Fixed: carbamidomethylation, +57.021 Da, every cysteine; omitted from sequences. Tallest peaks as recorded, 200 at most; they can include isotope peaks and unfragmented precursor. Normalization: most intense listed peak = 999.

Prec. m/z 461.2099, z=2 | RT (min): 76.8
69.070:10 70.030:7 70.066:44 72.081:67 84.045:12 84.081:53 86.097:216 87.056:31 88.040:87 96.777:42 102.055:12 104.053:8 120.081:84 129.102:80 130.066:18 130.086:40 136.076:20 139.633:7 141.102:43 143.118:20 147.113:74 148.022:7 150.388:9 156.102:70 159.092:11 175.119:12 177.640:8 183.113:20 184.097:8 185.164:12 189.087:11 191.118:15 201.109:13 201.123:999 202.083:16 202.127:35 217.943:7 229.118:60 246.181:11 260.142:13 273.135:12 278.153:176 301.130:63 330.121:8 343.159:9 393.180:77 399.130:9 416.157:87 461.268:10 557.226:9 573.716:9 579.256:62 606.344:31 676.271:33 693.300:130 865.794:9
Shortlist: {"DINWDMK": "99%"}
Chemical formula: C40H60N10O13S
Calculated mass: 920.4062 Da
Mass error: -1.0 ppm
Bonds covered: 5 of 6
From protein: Valine--tRNA ligase (valS, Q8XCB3)
Residues: 627-633
Taxon: Escherichia coli
Precursor neutral mass: 920.405 Da
Residues whose order the peaks leave open: D1-I2
Ion assignments:
- 201.123: a2
- 86.097: immonium L/I
- 278.153: y2
- 693.300: y5
- 88.040: a1
- 416.157: internal NWD
- 129.102: y1-H2O
- 393.180: y3
- 147.113: y1
- 301.130: internal NW
- 579.256: y4
- 229.118: b2
- 84.081: immonium K-NH3
- 130.086: y1-NH3
- 202.127: a2 isotope
- 676.271: y5-NH3
- 87.056: immonium N
- 260.142: y2-H2O
- 273.135: internal NW-CO
- 159.092: immonium W
- 343.159: b3
- 104.053: immonium M

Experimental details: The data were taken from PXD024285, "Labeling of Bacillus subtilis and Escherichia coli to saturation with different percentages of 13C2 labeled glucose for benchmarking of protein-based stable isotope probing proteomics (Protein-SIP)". Organisms in this study: Escherichia coli and Bacillus subtilis subsp. subtilis 6051-HGW. Sample details: strain: K12; material: cells; medium: M9 minimal medium with glucose; treatment: glucose-2-13C labeling; dose: 0% 13C2 glucose (natural abundance). The sample was digested using trypsin. Instrument and fragmentation method: Q Exactive Plus, HCD.